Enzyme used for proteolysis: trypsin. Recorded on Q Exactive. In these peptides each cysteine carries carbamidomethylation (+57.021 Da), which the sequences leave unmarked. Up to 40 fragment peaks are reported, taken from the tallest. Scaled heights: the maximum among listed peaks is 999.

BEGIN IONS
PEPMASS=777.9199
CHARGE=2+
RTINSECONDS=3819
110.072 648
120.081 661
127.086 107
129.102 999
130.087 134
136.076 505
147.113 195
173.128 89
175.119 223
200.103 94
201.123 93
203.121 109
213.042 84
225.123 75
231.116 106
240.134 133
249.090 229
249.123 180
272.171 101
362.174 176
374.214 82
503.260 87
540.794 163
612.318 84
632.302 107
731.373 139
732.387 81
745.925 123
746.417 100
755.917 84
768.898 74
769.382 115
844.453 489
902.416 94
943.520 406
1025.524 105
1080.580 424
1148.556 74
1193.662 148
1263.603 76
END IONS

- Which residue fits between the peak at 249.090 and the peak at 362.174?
  The gap comes to 113.084. The residue that fits is leucine or isoleucine (L/I), residue mass 113.084.

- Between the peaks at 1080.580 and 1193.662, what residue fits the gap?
  Gap: 113.082 | Match: leucine or isoleucine (L/I) | Residue mass: 113.084

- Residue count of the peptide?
  Length: 13 residues.

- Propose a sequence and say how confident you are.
  M[+15.9949]TLLHVLVEEAQR
Posterior probability: 99%
Competing matches: none close

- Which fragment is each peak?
  110.072 imm. H
175.119 y1
200.103 internal AQ
249.090 b2
362.174 b3
374.214 y3
503.260 y4
540.794 y9++
612.318 b5
632.302 y5
731.373 y6
745.925 precursor-CH4SO++
844.453 y7
943.520 y8
1080.580 y9
1193.662 y10